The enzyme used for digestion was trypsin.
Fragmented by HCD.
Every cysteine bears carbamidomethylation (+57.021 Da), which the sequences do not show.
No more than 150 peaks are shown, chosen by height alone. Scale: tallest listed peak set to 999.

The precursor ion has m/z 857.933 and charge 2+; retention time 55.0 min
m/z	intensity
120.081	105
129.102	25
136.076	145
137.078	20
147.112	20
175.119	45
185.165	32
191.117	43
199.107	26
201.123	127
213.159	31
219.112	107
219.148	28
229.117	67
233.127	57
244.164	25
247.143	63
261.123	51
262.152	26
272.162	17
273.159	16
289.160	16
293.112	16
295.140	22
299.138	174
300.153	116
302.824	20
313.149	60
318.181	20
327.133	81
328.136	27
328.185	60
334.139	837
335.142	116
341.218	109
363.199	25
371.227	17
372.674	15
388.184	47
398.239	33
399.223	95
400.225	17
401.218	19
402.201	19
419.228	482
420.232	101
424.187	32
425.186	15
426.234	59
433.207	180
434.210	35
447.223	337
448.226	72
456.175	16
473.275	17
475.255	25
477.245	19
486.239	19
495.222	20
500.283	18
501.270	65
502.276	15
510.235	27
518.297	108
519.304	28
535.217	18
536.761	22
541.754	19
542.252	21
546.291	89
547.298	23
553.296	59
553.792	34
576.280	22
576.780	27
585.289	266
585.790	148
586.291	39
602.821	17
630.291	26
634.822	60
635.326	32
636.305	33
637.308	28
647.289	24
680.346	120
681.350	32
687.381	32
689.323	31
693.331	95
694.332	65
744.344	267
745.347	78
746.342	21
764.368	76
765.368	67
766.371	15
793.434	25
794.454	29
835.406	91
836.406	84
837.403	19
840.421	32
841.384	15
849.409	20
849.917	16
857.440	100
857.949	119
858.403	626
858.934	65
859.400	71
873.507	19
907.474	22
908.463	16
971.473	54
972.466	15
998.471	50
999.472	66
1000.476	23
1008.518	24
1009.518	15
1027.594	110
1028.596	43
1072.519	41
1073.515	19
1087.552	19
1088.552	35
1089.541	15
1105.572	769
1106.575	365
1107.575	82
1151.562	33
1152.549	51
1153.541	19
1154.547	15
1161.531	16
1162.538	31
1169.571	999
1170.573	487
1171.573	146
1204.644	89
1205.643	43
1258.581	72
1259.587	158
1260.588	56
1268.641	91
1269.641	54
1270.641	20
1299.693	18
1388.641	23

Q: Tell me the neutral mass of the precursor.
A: By the relation M = (m/z − 1.00728) × 2, M is 1713.851 Da.

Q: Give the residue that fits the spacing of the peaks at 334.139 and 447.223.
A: The residue matching the gap of 113.084 is leucine or isoleucine (L/I), residue mass 113.084.

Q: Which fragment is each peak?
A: 175.119 (y1) | 262.152 (y2) | 363.199 (y3) | 510.235 (y4) | 647.289 (y5) | 744.344 (y6) | 971.473 (y8) | 486.239 (y8++) | 1072.519 (y9) | 536.761 (y9++) | 1169.571 (y10) | 585.289 (y10++) | 1268.641 (y11) | 634.822 (y11++) | 219.112 (b2) | 334.139 (b3) | 447.223 (b4) | 546.291 (b5) | 680.346 (y6-CH4SO) | 793.434 (y7-CH4SO) | 907.474 (y8-CH4SO) | 1008.518 (y9-CH4SO) | 1105.572 (y10-CH4SO) | 1151.562 (y10-H2O) | 1152.549 (y10-NH3) | 576.280 (y10-H2O++) | 576.780 (y10-NH3++) | 1204.644 (y11-CH4SO) | 602.821 (y11-CH4SO++) | 840.421 (b8-H2O) | 191.117 (a2) | 419.228 (a4) | 518.297 (a5) | 849.409 (precursor-NH3++) | 185.165 (IV-CO internal) | 199.107 (PT internal) | 201.123 (DI-CO internal) | 213.159 (IV internal) | 229.117 (DI internal) | 295.140 (PTN-H2O internal) | 300.153 (ADI internal) | 313.149 (PTN internal) | 328.185 (DIV internal) | 399.223 (ADIV internal) | 426.234 (PTNL internal) | 120.081 (imm. F) | 335.142 (b3 isotope) | 400.225 (ADIV internal isotope) | 420.232 (a4 isotope) | 448.226 (b4 isotope) | 519.304 (a5 isotope) | 547.298 (b5 isotope) | 585.790 (y10++ isotope) | 586.291 (y10++ 2nd isotope) | 635.326 (y11++ isotope) | 681.350 (y6-CH4SO isotope) | 745.347 (y6 isotope) | 849.917 (precursor-NH3++ isotope) | 1009.518 (y9-CH4SO isotope) | 1073.515 (y9 isotope) | 1106.575 (y10-CH4SO isotope) | 1107.575 (y10-CH4SO 2nd isotope) | 1170.573 (y10 isotope) | 1171.573 (y10 2nd isotope) | 1205.643 (y11-CH4SO isotope) | 1269.641 (y11 isotope) | 1270.641 (y11 2nd isotope)

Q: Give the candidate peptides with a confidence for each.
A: FADIVPTNLPHM[Oxidation]TSR [99%]
Another precursor seems to contribute: YYEPYYAAGPSYGGR/2 at m/z 857.38, with 289.160 (y3) | 327.133 (b2) | 456.175 (b3) | 636.305 (y6) | 693.331 (y7) | 764.368 (y8) | 835.406 (y9) | 998.471 (y10) | 1161.531 (y11) | 1258.581 (y12)